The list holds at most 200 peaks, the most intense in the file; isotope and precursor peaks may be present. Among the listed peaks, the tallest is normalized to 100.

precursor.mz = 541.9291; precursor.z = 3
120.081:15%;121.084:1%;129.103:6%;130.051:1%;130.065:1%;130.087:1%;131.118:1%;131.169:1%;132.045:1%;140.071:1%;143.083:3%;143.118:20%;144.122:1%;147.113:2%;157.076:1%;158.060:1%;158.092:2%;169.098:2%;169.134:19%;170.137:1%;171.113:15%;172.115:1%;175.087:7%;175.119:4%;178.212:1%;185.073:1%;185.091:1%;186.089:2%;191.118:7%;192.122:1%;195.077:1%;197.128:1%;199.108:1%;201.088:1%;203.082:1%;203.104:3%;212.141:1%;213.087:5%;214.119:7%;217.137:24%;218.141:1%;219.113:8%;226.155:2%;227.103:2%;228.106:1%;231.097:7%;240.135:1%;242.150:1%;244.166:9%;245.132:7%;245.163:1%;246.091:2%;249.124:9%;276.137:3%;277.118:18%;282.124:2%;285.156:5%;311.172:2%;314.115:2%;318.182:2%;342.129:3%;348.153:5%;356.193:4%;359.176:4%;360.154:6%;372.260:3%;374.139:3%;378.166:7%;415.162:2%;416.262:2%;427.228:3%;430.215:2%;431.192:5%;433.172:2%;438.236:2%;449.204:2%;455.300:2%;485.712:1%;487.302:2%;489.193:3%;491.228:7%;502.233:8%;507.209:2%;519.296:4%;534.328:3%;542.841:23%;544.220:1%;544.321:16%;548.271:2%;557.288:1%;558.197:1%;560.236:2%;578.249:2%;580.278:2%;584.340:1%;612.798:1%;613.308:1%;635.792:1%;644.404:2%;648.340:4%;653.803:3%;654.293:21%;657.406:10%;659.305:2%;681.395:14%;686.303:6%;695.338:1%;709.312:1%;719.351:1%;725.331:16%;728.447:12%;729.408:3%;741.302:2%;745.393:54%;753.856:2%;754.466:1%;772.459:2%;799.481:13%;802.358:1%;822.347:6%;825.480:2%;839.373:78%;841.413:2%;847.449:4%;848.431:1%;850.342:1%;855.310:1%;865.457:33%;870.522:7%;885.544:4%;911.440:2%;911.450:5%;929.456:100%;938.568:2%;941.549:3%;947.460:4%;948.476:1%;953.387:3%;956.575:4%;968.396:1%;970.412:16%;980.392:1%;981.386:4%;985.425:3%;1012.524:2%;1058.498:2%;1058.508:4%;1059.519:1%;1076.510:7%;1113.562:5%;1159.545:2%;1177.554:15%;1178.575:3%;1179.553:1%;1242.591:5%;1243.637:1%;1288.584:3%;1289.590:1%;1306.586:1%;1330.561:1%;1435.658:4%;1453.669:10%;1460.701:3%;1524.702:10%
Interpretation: VAFETEW[+15.9949]PEM[+15.9949]KPK
Est. probability: 90%
Other contenders: none in contention
Mods: oxidation on W7 and oxidation on M10
Elemental formula: C74H110N16O23S
Theoretical neutral mass: 1622.7650 Da
Explained intensity: 41%
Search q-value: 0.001
From protein: glutathione transferase (LOC113497263, A0A7E5VWQ0)
Neutral mass: 1622.765 Da
Explained peaks: y7-H2O at 929.456; y6 at 745.393; a2 at 143.118; Imm-F at 120.081; y9 at 1177.554; b2 at 171.113; y6-CH4SO at 681.395; y12 at 1524.702; y11 at 1453.669; y2 at 244.166; int PEM[+15.9949]K at 502.233; int FET at 378.166; y8 at 1076.510; int FET-H2O at 360.154; y1-H2O at 129.103; y9-CH4SO at 1113.562; int AFE at 348.153; y11-H2O at 1435.658; y8-H2O at 1058.508; y4 at 519.296; y7 at 947.460; y5 at 648.340; y10-H2O at 1288.584; int PEM[+15.9949] at 374.139; y12-CH4SO at 1460.701; y10²⁺ at 653.803; y3 at 372.260; y1 at 147.113; y12-H2O²⁺ at 753.856; int FETE at 507.209; int AFET at 449.204; b3 at 318.182; y9-H2O²⁺ at 580.278; int TEW[+15.9949] at 433.172; y2-H2O at 226.155; int TEW[+15.9949]-H2O at 415.162; y9-H2O at 1159.545; b5 at 548.271; y4-CH4SO at 455.300; b6-H2O at 659.305; a2 iso1 at 144.122; Imm-F iso1 at 121.084; y10-H2O iso1 at 1289.590; y5-CH4SO at 584.340; b2 iso1 at 172.115; y1-NH3 at 130.087; y8-H2O iso1 at 1059.519

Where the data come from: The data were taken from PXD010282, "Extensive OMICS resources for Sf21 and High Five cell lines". The study covers Spodoptera frugiperda and Trichoplusia ni. Conditions of this sample: strain: High Five; material: cells; extract: tryptic peptides, high pH reversed-phase prefractionated; method: MaxQuant Andromeda peak list, HCD FTMS. The digestion used trypsin. Processing: isotope clusters collapsed and converted to charge 1; other peaks left as measured.